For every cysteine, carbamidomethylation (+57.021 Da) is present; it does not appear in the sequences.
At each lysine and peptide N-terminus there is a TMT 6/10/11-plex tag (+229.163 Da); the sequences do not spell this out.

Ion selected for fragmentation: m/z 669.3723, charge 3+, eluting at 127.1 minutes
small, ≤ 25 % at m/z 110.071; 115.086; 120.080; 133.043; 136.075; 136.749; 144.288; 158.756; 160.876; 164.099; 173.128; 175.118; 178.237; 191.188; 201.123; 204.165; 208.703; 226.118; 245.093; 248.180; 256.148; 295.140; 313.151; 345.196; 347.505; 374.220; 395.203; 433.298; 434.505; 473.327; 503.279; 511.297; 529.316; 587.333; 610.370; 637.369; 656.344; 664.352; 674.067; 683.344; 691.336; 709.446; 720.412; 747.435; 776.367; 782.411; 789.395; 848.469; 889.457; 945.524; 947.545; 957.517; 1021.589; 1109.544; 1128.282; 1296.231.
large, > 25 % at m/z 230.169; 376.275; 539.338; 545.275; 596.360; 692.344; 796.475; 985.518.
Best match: DEAFPPVPQSLGYK, probability 99%
Molecular formula: C88[13C]8H146N18[15N]2O26
Monoisotopic mass: 2005.0926 Da
Error: +1.2 ppm
Explained intensity: 61%
Cleavages seen: 10 of 13
From protein: Calpain-1 catalytic subunit (IARS1, A0ABI7ZY33)
Protein positions: 144-157
Interpreted peaks:
120.080  immonium F
136.075  immonium Y
173.128  internal SL-28
201.123  internal SL
226.118  internal PQ
230.169  intact tag
295.140  internal PQS-18
313.151  internal PQS
345.196  b1
376.275  y1
511.297  y7^2
539.338  y2
545.275  b3
596.360  y3
664.352  a4
692.344  b4
709.446  y4
789.395  b5
796.475  y5
957.517  a7
985.518  b7
1021.589  y7

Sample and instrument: Sample species: Felis catus. Conditions of this sample: material: kidney cortex. Enzyme: trypsin. These spectra were measured on Orbitrap Fusion Lumos.